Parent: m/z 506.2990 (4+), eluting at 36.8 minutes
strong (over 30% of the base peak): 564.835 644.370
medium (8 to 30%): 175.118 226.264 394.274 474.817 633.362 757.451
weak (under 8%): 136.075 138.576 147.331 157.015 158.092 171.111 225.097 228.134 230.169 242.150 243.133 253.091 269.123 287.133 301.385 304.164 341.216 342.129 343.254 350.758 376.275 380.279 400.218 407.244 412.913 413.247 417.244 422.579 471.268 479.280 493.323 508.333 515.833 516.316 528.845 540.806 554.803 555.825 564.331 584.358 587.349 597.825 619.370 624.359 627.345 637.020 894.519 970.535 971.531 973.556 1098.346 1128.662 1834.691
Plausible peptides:
1) [TMT6plex]-IK[TMT6plex]SPEDHIGAVLER	confident, 99%
Modifications: a TMT 6/10/11-plex tag on the N-terminus and a TMT 6/10/11-plex tag on K2
Formula: C84[13C]8H154N22[15N]2O26
Monoisotopic mass: 2021.1675 Da
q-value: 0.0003
Organism: Homo sapiens
Ion assignments: y1 +R at 175.118; y2 +E at 304.164; y3 +L at 417.244; y4 +V at 516.316; y5 +A at 587.349; y6 +G at 644.370; y7 +I at 757.451; y8 +H at 894.519; b1 +[TMT6plex]-I at 343.254; b2++ +K[TMT6plex] at 350.758; b3++ +S at 394.274; b6 +PED at 1128.662; b6++ at 564.835; b7++ +H at 633.362; b7+++ at 422.579; b9+++ +IG at 479.280; y1-NH3 at 158.092; y2-NH3 at 287.133; y3-NH3 at 400.218; y6-NH3 at 627.345; b6-H2O++ at 555.825; b7-H2O++ at 624.359; int IG at 171.111; int DH-CO at 225.097; int GAV at 228.134; int IGA at 242.150; int LE at 243.133; int DH at 253.091; int IGAV at 341.216; int PED at 342.129; cleaved tag at 230.169

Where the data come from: The origin of the sample is Homo sapiens. Experimental condition: strain: SaOS-2; material: osteosarcoma cells; tmt mix: MST4 overexpression and empty vector control, three replicates each. The protease here was trypsin. Tandem mass spectra were obtained on Orbitrap Fusion by means of HCD fragmentation.